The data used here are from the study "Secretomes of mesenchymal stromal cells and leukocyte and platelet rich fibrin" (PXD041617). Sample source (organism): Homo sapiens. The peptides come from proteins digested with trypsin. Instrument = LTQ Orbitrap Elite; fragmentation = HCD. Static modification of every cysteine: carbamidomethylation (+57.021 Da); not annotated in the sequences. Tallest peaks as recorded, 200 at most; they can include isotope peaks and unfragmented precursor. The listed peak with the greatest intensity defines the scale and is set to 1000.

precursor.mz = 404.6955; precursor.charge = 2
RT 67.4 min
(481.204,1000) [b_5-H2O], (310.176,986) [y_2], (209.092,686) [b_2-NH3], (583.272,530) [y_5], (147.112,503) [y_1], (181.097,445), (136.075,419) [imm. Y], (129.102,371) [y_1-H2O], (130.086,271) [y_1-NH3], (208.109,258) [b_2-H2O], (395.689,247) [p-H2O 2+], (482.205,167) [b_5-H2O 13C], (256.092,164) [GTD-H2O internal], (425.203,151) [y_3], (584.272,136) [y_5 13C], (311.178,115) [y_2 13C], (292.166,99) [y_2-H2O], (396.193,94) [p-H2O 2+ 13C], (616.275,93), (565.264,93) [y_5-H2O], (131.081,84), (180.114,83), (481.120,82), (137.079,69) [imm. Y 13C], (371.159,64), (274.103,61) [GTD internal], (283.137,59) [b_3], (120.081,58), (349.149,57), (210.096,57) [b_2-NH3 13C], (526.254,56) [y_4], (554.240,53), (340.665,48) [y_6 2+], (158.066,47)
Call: QPGTDYK
Confidence in the match: 99%
Formula: C35H53N9O13
Calculated monoisotopic mass: 807.3763 Da
Matched intensity: 86%
Bond coverage: 6 of 6
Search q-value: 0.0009
From protein: Fibronectin (FN1, P02751)
Organism: Homo sapiens
Precursor neutral mass: 807.376 Da
Cleavage: one end was not made by the enzyme